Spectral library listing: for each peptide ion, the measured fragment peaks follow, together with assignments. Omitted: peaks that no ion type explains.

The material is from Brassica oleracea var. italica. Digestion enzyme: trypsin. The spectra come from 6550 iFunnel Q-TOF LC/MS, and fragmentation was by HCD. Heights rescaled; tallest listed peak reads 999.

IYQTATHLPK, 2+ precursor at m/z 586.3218
86.096, 999 <immonium L/I> / 136.074, 812 <immonium Y> / 249.157, 543 <a2> / 101.070, 379 <immonium Q> /
244.163, 313 <y2> / 277.152, 174 <b2> / 439.741, 159 <y8-17^2+> / 529.774, 142 <y9^2+> /
895.486, 91 <y8> / 448.246, 91 <y8^2+> / 405.207, 89 <b3> / 84.081, 84 <immonium K-17> /
226.152, 80 <y2-18> / 292.125, 79 <internal YQ> / 577.813, 78 <precursor-17^2+> / 147.111, 68 <y1> /
767.432, 67 <y7> / 439.239, 65 <y8-18^2+> / 251.149, 62 <internal HL> / 110.069, 44 <immonium H> /
520.767, 38 <y9-18^2+> / 464.735, 34 <b8^2+> / 666.385, 31 <y6> / 352.192, 28 <internal THL> /
387.200, 25 <b3-18> / 129.102, 24 <y1-18> / 577.309, 24 <precursor-18^2+> / 411.191, 22 <internal TATH> /
310.150, 20 <internal ATH>
Confidence: secure

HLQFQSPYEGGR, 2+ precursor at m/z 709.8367
251.150, 999 <b2> / 223.156, 562 <a2> / 110.072, 380 <immonium H> / 86.097, 227 <immonium L/I> /
1168.541, 144 <y10> / 701.337, 130 <precursor-17^2+> / 289.167, 111 <y3> / 700.839, 97 <precursor-18^2+> /
361.197, 94 <b3-18> / 84.043, 93 <immonium E-18> / 379.202, 82 <b3> / 272.135, 79 <y3-17> /
678.312, 75 <y6> / 1040.459, 62 <y9> / 158.091, 60 <y1-17> / 526.277, 52 <b4> /
175.119, 51 <y1> / 893.404, 44 <y8>
Confidence: secure